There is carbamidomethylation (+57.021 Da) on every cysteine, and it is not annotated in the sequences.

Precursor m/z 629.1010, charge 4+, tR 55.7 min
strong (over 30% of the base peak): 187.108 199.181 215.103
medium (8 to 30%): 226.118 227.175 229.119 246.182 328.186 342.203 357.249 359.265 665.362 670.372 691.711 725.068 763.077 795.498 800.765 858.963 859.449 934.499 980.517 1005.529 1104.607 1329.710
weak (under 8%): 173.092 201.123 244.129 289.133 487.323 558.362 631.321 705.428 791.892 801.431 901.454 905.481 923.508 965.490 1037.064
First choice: LLDVLDKVCKPQVAGGDFAQLVK
Est. probability: 99%
Formula: C113H189N29O33S
Calculated monoisotopic mass: 2512.3723 Da
Explained intensity: 81%
Cleavages seen: 15 of 22
Protein match: Uncharacterized protein (CCNA_03557, A0A0H3CBW5)
Location: 94-116
Protein's organism: Caulobacter vibrioides
Precursor neutral mass: 2512.375 Da
Explained peaks: internal DV-CO (187.11) | a2 (199.18) | internal LD-CO (201.12) | internal DV (215.10) | internal PQ (226.12) | b2 (227.18) | internal LD (229.12) | internal DK (244.13) | y2 (246.18) | internal CK (289.13) | internal LDV (328.19) | b3 (342.20) | y3 (359.27) | y4 (487.32) | y5 (558.36) | y13(2+) (665.36) | y19(3+) (691.71) | y6 (705.43) | y21(3+) (763.08) | y22(3+) (800.77) | y16(2+) (858.96) | y9 (934.50) | y18(2+) (980.52) | y10 (1005.53) | y19(2+) (1037.06) | y11 (1104.61) | y13 (1329.71)

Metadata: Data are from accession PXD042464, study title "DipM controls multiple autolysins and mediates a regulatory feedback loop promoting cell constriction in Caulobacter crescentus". Organism: Caulobacter vibrioides. Experimental condition: strain: NA1000 derivative; material: cells; extract: anti-FLAG co-immunoprecipitation after formaldehyde crosslinking. Enzymatic digestion was performed using trypsin. Instrument used: Q Exactive Plus. Fragmentation used: HCD.